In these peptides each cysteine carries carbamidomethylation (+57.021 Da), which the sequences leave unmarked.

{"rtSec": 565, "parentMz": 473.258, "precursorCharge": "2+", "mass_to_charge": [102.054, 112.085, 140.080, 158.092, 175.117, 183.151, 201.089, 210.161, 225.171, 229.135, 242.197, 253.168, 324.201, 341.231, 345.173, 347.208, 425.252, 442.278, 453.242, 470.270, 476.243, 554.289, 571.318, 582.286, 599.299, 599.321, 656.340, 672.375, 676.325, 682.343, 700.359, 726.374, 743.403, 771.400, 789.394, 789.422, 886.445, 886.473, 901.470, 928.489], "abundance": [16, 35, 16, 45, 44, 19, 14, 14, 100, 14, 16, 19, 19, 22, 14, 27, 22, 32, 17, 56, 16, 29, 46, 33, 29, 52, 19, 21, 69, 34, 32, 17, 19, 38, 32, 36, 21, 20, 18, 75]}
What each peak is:
  102.054 imm E
  112.085 imm R-NH3
  158.092 y1-NH3
  175.117 y1
  201.089 internal AE
  229.135 y2-NH3
  242.197 a2
  253.168 b2-NH3
  324.201 b3-NH3
  341.231 b3
  347.208 y3
  442.278 a4
  453.242 b4-NH3
  470.270 b4
  476.243 y4
  571.318 a5
  582.286 b5-NH3
  599.321 b5
  672.375 a6
  676.325 y6
  682.343 b6-H2O
  700.359 b6
  743.403 a7
  771.400 b7
  789.422 y7
Top hit: RIAEETAR [near certain]
Molecular formula: C38H68N14O14; Calculated monoisotopic mass: 944.5039 Da; Bond coverage: 7 of 7; Measured neutral mass: 944.501 Da

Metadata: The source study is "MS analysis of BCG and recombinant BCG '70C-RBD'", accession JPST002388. Sample conditions: organism: Mycobacterium bovis BCG; medium: Sauton medium; extract: SDS-PAGE gel band, in-gel trypsin digest. Enzyme used for proteolysis: trypsin. Run on TripleTOF 5600.